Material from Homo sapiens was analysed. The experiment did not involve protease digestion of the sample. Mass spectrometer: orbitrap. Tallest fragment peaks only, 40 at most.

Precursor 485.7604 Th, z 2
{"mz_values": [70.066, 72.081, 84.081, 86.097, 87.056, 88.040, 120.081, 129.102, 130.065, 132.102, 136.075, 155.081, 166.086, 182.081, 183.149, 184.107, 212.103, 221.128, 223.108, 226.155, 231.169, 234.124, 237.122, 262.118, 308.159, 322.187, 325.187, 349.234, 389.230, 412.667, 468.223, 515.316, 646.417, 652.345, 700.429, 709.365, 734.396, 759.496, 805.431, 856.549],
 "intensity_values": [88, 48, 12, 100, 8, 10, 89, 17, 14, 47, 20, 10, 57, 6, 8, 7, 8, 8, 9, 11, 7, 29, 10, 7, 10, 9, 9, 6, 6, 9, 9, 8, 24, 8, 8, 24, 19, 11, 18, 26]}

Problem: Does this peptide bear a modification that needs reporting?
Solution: The answer is no.

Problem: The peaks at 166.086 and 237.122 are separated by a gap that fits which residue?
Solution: A difference of 71.036 is observed; it matches alanine (A), residue mass 71.037.

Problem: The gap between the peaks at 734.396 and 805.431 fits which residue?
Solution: With a residue mass of 71.037, alanine (A) matches the gap of 71.035.

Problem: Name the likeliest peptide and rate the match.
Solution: KPGPPWAAF, 0.99

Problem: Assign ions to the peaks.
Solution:
| m/z | ion |
|---|---|
| 70.07 | P immonium |
| 84.08 | K-NH3 immonium |
| 120.08 | F immonium |
| 166.09 | y(1) |
| 226.16 | b(2) |
| 237.12 | y(2) |
| 308.16 | y(3) |
| 734.40 | b(7) |
| 805.43 | b(8) |

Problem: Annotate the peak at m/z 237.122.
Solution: It is y(2) at m/z 237.122: the last 2 residues (AF), charge 1+.

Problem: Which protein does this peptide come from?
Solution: Discoidin, CUB and LCCL domain-containing protein 2 (DCBLD2, Q96PD2), residues 335 to 343.